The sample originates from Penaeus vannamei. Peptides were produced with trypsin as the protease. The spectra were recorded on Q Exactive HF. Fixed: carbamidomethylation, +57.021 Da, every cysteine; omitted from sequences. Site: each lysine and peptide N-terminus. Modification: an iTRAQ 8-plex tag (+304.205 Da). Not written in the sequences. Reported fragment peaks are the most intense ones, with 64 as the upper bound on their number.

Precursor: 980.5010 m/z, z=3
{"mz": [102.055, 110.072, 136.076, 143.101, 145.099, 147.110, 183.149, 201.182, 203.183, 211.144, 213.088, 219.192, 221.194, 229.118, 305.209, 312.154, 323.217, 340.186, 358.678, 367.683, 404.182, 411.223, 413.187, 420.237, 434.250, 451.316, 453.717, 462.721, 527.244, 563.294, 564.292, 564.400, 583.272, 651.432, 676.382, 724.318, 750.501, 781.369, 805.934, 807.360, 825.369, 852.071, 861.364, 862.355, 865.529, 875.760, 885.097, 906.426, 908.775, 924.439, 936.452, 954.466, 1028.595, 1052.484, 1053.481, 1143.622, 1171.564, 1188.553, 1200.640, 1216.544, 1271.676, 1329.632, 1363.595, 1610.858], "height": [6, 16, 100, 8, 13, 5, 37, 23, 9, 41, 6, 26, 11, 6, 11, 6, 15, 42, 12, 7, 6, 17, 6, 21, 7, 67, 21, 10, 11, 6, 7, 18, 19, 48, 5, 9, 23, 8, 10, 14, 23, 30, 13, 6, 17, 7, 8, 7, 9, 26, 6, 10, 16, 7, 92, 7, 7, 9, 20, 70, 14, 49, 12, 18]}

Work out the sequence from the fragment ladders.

A precursor at m/z 980.5010 with charge 3+ means a neutral mass of 2938.481 Da.

y series, read from the C-terminus, starting from water plus a proton (19.018):
y1 451.316: +432.298 = K(+304.21)
y2 564.400: +113.084 = L/I
y3 651.432: +87.032 = S
y4 750.501: +99.069 = V
y5 865.529: +115.028 = D
y6 1028.595: +163.066 = Y
y7 1143.622: +115.027 = D
y8 1200.640: +57.018 = G
y9 1271.676: +71.036 = A
y 1610.858: +339.182 = a stretch of undetermined residues
Subtract the last y ion from the whole peptide (MH+): 1328.63 = a stretch of undetermined residues

We read the b series from the N-terminus, starting from a proton (1.007):
b1 420.237: +419.230 = D with the terminal +304.21
b3 564.292: +144.055 = a gap that may be G + S (this step gives no order)
b4 724.318: +160.026 = C(+57.02)
b5 825.369: +101.051 = T
b6 924.439: +99.070 = V
b7 1053.481: +129.042 = E
b8 1216.544: +163.063 = Y
b9 1329.632: +113.088 = L/I

What the steps support is D[144.055]CTVEYL[339.182]AGDYDVSLK; they leave the rest open. Each L may be isoleucine.

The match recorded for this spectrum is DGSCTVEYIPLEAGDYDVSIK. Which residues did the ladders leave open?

Gap 144.055 -> GS (144.053)
Gap 339.182 -> PLE (339.179)
Whole peptide: calculated 2938.473 Da, measured 2938.481.

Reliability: 99%
Fragment matches:
- Imm-E, 102.06
- Imm-Y, 136.08
- IP-CO internal, 183.15
- IP internal, 211.14
- VE internal, 229.12
- PLE internal, 340.19
- PLEA internal, 411.22
- b1+, 420.24
- y1+, 451.32
- b3+, 564.29
- y2+, 564.40
- PLEAGD internal, 583.27
- y3+, 651.43
- b4+, 724.32
- y4+, 750.50
- y12++, 805.93
- b5-H2O+, 807.36
- b5+, 825.37
- y5+, 865.53
- b6-H2O+, 906.43
- b6+, 924.44
- y6+, 1028.60
- b7+, 1053.48
- y7+, 1143.62
- a8+, 1188.55
- y8+, 1200.64
- b8+, 1216.54
- y9+, 1271.68
- b9+, 1329.63
- y12+, 1610.86